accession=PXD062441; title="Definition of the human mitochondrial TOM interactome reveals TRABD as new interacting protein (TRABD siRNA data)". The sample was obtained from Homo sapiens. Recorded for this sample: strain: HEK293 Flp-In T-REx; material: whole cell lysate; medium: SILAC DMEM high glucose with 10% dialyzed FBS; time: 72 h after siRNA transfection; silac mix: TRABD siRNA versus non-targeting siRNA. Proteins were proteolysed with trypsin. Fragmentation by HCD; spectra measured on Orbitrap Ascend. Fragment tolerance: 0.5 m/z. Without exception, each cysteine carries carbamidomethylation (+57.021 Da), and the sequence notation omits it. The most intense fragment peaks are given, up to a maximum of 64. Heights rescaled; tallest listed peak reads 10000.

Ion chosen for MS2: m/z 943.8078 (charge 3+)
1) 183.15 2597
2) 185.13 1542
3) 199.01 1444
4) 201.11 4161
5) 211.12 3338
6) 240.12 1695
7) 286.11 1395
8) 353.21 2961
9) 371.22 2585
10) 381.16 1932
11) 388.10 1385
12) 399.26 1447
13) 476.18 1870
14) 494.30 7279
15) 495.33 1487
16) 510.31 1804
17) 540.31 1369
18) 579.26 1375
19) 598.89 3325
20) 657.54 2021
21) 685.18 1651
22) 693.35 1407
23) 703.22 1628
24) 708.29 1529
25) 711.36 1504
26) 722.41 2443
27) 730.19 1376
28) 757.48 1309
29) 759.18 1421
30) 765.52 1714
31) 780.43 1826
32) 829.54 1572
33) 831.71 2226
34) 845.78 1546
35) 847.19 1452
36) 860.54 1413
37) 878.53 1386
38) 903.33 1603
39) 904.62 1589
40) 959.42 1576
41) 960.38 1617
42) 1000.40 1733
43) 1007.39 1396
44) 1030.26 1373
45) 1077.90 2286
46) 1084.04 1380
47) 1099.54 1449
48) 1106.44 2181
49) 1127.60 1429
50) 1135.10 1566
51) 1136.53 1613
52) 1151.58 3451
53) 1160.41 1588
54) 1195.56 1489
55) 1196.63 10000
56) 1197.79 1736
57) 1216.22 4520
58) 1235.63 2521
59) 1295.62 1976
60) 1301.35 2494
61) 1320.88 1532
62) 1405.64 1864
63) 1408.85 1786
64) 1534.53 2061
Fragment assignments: y4 494.30 | y6 +VE 722.41 | y8 +YD 1000.40 | y9 +V 1099.54 | y10 +P 1196.63 | y10++ 598.89 | y11 +V 1295.62 | y12 +L 1408.85 | y18++ 1077.90 | y19++ +F 1151.58 | y20++ +E 1216.22 | y22++ +GI 1301.35 | b3 +EVG 286.11 | b4 +I 399.26 | b12++ 711.36 | b2-H2O 211.12 | b4-H2O 381.16 | b8-H2O 903.33 | a2 201.11 | a4 371.22 | y4 isotope 495.33 | y10 isotope 1197.79
Proposed peptide: EVGIEFMDLYSHLVPVYDVEPLEK(+8), probability 99%
Modified residues: a heavy SILAC label on K24; Explained intensity: 48%; Bond coverage: 12 of 23; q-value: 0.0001; Protein: Pre-mRNA-processing-splicing factor 8 (PRPF8, Q6P2Q9); Measured neutral mass: 2828.402 Da